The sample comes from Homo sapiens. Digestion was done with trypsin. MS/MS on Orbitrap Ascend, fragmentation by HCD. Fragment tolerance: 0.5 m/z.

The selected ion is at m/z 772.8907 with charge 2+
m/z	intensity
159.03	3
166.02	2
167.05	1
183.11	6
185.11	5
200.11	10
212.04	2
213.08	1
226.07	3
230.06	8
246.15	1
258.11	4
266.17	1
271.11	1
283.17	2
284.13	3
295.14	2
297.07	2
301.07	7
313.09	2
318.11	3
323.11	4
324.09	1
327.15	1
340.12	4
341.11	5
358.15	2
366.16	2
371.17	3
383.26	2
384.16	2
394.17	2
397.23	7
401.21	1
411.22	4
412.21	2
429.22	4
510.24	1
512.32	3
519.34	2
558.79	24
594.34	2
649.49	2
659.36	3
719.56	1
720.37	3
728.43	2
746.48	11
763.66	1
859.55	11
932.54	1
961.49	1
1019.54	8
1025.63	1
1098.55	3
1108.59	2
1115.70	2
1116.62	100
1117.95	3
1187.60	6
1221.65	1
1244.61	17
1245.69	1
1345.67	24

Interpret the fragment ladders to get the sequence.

With m/z 772.8907 and charge 2+, the precursor has a neutral mass of 1543.767 Da.

y series | from C-terminus | start H2O + H+ (19.018):
y? 185.11: +166.09 = an open gap
y? 397.23: +212.12 = a gap (could be D + P, or L/I + V, in either order)
y? 512.32: +115.09 = D
y? 659.36: +147.04 = F
y? 746.48: +87.12 = S
y? 859.55: +113.07 = L/I
y? 1019.54: +159.99 = C(+57.02)
y? 1116.62: +97.08 = P
y? 1187.60: +70.98 = A
y? 1244.61: +57.01 = G
y? 1345.67: +101.06 = T
Remaining mass between the last y ion and MH+: 199.10 = a gap (could be A + K/Q, in either order)

Starting from a proton (1.007), the b series reads from the N-terminus:
b2 200.11: +199.10 = a gap (could be A + K/Q, in either order)
b3 301.07: +100.96 = T
b4 358.15: +57.08 = G
b5 429.22: +71.07 = A

Combined: [199.10]TGAPC(+57.02)LSFD[212.12][166.09]. These steps give only the mass of each gap. Leu and Ile weigh the same, so both are written L.

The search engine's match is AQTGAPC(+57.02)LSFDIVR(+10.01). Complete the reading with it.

AQ accounts for the 199.10 gap (calc. 199.096).
IV accounts for the 212.12 gap (calc. 212.152).
R(+10.01) accounts for the 166.09 gap (calc. 166.109).
The peptide's calculated mass is 1543.769 Da.

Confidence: 0.99
Ion assignments: 185.11 [y1] | 397.23 [y3] | 512.32 [y4] | 659.36 [y5] | 746.48 [y6] | 859.55 [y7] | 1019.54 [y8] | 1116.62 [y9] | 558.79 [y9++] | 1187.60 [y10] | 1244.61 [y11] | 1345.67 [y12] | 200.11 [b2] | 301.07 [b3] | 358.15 [b4] | 429.22 [b5] | 728.43 [y6-H2O] | 1098.55 [y9-H2O] | 183.11 [b2-NH3] | 340.12 [b4-H2O] | 341.11 [b4-NH3] | 411.22 [b5-H2O] | 1245.69 [y11 isotope]